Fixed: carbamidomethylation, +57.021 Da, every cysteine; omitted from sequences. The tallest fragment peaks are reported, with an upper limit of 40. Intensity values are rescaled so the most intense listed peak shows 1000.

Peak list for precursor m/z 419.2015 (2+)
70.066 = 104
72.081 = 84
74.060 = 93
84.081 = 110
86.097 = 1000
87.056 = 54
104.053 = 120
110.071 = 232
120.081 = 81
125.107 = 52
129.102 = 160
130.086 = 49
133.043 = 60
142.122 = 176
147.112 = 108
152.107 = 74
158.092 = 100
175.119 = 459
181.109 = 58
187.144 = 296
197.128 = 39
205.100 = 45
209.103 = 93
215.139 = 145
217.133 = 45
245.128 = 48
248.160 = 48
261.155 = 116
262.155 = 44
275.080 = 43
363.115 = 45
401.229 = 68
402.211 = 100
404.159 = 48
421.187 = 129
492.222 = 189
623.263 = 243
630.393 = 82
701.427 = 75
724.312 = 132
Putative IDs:
1. LTMACNK (0.99)
Precursor mass error: +0.0 ppm
Intensity explained: 61%
Protein match: Filaggrin-2 (FLG2, Q5D862)
Neutral mass: 836.388 Da
Order taken from the database: none
Ion assignments:
70.066 = 104 ?
72.081 = 84 ?
74.060 = 93 immonium T
84.081 = 110 immonium K-NH3
86.097 = 1000 immonium L/I
87.056 = 54 immonium N
104.053 = 120 immonium M
110.071 = 232 ?
120.081 = 81 ?
125.107 = 52 ?
129.102 = 160 y1-H2O
130.086 = 49 y1-NH3
133.043 = 60 immonium C(cam)
142.122 = 176 ?
147.112 = 108 y1
152.107 = 74 ?
158.092 = 100 ?
175.119 = 459 ?
181.109 = 58 ?
187.144 = 296 a2
197.128 = 39 b2-H2O
205.100 = 45 ?
209.103 = 93 ?
215.139 = 145 b2
217.133 = 45 ?
245.128 = 48 ?
248.160 = 48 ?
261.155 = 116 y2
262.155 = 44 ?
275.080 = 43 int(CN)
363.115 = 45 int(MAC)
401.229 = 68 ?
402.211 = 100 ?
404.159 = 48 y3-NH3
421.187 = 129 y3
492.222 = 189 y4
623.263 = 243 y5
630.393 = 82 ?
701.427 = 75 ?
724.312 = 132 y6

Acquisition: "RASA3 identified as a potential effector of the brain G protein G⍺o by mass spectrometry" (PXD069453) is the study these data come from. The specimen is from Mus musculus. Sample conditions: material: whole brain lysate immunoprecipitate; treatment: anti-Gαo IP, GDP; dose: 100 µM nucleotide; extract: gel plug in-gel tryptic digest. Digested with trypsin. Instrument used: Q Exactive Plus.